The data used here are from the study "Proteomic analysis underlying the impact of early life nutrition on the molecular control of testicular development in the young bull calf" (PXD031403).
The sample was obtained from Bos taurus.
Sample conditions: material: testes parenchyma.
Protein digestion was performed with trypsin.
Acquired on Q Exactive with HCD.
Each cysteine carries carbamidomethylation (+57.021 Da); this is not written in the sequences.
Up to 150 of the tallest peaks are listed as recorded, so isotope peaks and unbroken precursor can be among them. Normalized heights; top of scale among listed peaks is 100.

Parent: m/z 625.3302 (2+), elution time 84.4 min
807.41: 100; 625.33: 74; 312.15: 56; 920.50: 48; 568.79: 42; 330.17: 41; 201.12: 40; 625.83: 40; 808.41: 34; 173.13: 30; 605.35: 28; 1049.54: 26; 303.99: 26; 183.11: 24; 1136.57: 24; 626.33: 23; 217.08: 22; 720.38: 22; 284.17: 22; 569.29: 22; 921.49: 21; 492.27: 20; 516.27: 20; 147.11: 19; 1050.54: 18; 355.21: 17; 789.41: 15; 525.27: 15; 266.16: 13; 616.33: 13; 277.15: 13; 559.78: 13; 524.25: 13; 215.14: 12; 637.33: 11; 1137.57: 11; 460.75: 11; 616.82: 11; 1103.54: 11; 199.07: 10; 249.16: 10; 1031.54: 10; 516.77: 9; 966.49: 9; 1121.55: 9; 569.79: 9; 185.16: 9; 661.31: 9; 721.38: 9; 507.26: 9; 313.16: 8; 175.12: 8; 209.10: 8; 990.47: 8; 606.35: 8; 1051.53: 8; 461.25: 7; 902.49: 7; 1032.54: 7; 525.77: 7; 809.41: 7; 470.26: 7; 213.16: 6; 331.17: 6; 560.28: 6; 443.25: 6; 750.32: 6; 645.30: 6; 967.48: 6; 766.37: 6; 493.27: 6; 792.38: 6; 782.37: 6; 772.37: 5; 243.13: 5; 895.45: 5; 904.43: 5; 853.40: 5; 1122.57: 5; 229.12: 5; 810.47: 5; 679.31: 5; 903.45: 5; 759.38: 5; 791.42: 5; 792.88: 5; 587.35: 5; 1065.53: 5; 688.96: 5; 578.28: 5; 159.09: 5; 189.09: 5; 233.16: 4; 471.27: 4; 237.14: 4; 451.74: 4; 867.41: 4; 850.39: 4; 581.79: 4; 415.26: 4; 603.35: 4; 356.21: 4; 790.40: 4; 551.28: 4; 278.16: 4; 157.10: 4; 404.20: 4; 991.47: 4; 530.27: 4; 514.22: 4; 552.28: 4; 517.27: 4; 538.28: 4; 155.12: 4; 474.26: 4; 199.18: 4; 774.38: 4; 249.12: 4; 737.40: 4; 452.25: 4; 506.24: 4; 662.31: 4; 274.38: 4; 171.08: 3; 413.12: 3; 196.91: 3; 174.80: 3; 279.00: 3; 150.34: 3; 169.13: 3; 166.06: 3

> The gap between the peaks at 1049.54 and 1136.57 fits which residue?
Subtraction gives 87.03, which matches the residue mass of serine (S) (87.03).

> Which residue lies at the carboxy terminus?
K, lysine.

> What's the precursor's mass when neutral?
It comes to 1248.646 Da, via (m/z − 1.00728) × 2.

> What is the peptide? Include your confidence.
LSELSDLHAHK
Confidence in the match: confident, 99%

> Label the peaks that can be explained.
[(807.41, "y7"), (625.33, "parent^2+"), (312.15, "b3-H2O"), (920.50, "y8"), (568.79, "y10^2+"), (330.17, "b3"), (201.12, "b2"), (625.83, "parent^2+ isotope"), (808.41, "y7 isotope"), (173.13, "a2"), (605.35, "y5"), (1049.54, "y9"), (183.11, "b2-H2O"), (1136.57, "y10"), (626.33, "parent^2+ 2nd isotope"), (217.08, "int(SE)"), (720.38, "y6"), (284.17, "y2"), (569.29, "y10^2+ isotope"), (921.49, "y8 isotope"), (492.27, "y4"), (516.27, "y9-H2O^2+"), (147.11, "y1"), (1050.54, "y9 isotope"), (355.21, "y3"), (789.41, "y7-H2O"), (525.27, "y9^2+"), (266.16, "y2-H2O"), (616.33, "parent-H2O^2+"), (559.78, "y10-H2O^2+"), (215.14, "int(EL-CO)"), (1137.57, "y10 isotope"), (460.75, "y8^2+"), (616.82, "parent-H2O^2+ isotope"), (1103.54, "b10"), (199.07, "int(SE-H2O)"), (1031.54, "y9-H2O"), (516.77, "y9-H2O^2+ isotope"), (966.49, "b9"), (569.79, "y10^2+ 2nd isotope"), (721.38, "y6 isotope"), (313.16, "b3-H2O isotope"), (209.10, "int(HA)"), (606.35, "y5 isotope"), (461.25, "y8^2+ isotope"), (902.49, "y8-H2O"), (1032.54, "y9-H2O isotope"), (525.77, "y9^2+ isotope"), (809.41, "y7 2nd isotope"), (331.17, "b3 isotope"), (560.28, "y10-H2O^2+ isotope"), (443.25, "b4"), (645.30, "b6"), (493.27, "y4 isotope"), (243.13, "int(EL)"), (895.45, "b8"), (229.12, "int(DL)"), (189.09, "int(SE-CO)"), (451.74, "y8-H2O^2+"), (415.26, "a4"), (356.21, "y3 isotope"), (517.27, "y9-H2O^2+ 2nd isotope"), (474.26, "y4-H2O"), (452.25, "y8-H2O^2+ isotope")]

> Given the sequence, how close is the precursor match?
The calculated m/z is 625.3304, so the error is -0.3 ppm.